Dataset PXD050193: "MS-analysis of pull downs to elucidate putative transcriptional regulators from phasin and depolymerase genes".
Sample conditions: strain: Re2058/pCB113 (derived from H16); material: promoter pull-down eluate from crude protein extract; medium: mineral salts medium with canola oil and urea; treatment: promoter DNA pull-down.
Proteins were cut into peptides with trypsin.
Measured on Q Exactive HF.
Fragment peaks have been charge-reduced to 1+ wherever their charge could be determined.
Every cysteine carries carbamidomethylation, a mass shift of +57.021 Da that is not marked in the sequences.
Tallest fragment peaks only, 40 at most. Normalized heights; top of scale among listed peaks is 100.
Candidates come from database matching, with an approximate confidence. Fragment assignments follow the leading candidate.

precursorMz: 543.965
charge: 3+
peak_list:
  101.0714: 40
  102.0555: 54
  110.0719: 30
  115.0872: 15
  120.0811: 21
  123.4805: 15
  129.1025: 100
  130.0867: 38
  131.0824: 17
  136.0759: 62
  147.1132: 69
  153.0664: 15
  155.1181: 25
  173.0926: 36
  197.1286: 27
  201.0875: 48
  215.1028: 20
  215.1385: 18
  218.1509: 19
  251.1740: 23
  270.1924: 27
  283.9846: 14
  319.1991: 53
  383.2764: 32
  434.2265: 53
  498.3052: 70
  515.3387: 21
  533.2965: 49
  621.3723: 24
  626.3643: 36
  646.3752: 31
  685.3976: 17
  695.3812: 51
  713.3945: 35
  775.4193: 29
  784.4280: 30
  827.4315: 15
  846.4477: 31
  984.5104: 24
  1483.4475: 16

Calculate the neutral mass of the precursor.
1628.873 Da = 3 × (m/z − 1.00728).

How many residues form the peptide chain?
Residues: 15.

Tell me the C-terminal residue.
Lysine, K.

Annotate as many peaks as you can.
| m/z | ion |
|---|---|
| 101.07 | Q immonium |
| 102.06 | E immonium |
| 129.10 | y1-H2O |
| 130.09 | y1-NH3 |
| 147.11 | y1 |
| 173.09 | int. TA |
| 201.09 | int. AE |
| 215.10 | int. VD |
| 218.15 | y2 |
| 270.19 | b2 |
| 319.20 | y3 |
| 383.28 | b3 |
| 434.23 | y4 |
| 498.31 | b4 |
| 533.30 | y5 |
| 626.36 | b5 |
| 646.38 | y6 |
| 685.40 | a6 |
| 695.38 | b6-H2O |
| 713.39 | b6 |
| 775.42 | y7 |
| 784.43 | b7 |
| 846.45 | y8 |
| 984.51 | b9 |

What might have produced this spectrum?
RLIDQSAAEIVDTAK
Match confidence: almost certain

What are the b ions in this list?
b2, b3, b4, b5, b6, b7 and b9.